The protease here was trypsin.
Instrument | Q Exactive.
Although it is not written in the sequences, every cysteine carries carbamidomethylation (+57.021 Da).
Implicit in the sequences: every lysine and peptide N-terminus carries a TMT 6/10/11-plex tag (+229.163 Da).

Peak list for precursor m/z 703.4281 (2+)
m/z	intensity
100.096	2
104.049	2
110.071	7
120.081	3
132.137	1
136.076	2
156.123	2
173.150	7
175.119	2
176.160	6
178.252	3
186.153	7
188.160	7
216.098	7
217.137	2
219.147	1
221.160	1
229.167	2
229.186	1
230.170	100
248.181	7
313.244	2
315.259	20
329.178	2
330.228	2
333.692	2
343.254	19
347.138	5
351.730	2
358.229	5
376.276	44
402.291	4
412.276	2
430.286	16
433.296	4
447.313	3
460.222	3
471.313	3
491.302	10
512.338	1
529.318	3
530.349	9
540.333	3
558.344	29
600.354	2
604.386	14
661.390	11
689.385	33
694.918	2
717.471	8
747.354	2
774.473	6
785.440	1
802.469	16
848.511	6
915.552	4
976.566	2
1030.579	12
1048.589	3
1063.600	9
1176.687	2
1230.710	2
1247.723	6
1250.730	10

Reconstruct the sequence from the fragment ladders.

The precursor ion at m/z 703.4281 carries charge 2+, so its neutral mass is 1404.842 Da.

Reading from the C-terminal end, the y series starts at water plus a proton (19.018):
y1 376.276: +357.258 = K(+229.16)
y2 491.302: +115.026 = D
y3 604.386: +113.084 = L/I
y4 717.471: +113.085 = L/I
y5 848.511: +131.040 = M
y6 976.566: +128.055 = Q
y7 1063.600: +87.034 = S
Beyond the last y ion, up to the whole peptide (MH+): 342.25 = L/I with the terminal +229.16

Take a proton (1.007) as the start and read the b series from the N-terminus:
b1 343.254: +342.247 = L/I with the terminal +229.16
b2 430.286: +87.032 = S
b3 558.344: +128.058 = Q
b4 689.385: +131.041 = M
b5 802.469: +113.084 = L/I
b6 915.552: +113.083 = L/I
b7 1030.579: +115.027 = D
Subtracting water and the last b ion from MH+: 357.26 = K(+229.16)

LSQMILDK is the matched peptide, and its calculated mass is 1404.842 Da. The steps do not tell L from I, so the letters chosen there are not shown by the ladders.

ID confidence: 99%
Assigned peaks: SQ internal (216.098), intact tag (230.170), a1+ (315.259), b1+ (343.254), SQM internal (347.138), y1+ (376.276), a2+ (402.291), b2-H2O+ (412.276), b2+ (430.286), SQMI internal (460.222), y2+ (491.302), a3+ (530.349), b3-H2O+ (540.333), b3+ (558.344), y3+ (604.386), a4+ (661.390), b4+ (689.385), parent-NH3++ (694.918), y4+ (717.471), a5+ (774.473), b5-NH3+ (785.440), b5+ (802.469), y5+ (848.511), b6+ (915.552), y6+ (976.566), b7+ (1030.579), y7+ (1063.600)